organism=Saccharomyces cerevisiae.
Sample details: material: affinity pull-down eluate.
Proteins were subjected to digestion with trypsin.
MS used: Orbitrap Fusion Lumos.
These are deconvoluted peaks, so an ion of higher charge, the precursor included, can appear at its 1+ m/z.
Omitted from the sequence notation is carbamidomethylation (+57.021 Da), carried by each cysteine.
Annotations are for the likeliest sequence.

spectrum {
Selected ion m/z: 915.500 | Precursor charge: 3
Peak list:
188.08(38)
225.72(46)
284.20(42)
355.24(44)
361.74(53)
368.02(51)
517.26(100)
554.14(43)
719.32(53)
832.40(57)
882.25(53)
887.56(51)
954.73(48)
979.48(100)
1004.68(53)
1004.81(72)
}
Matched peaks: 284.20 (b3), 517.26 (y5), 719.32 (y7), 832.40 (y8), 979.48 (y9)
Suggested sequence: AVIIASQGVLSPAFNALLFLSDPESGK (60%)
Precursor neutral mass: 2743.478 Da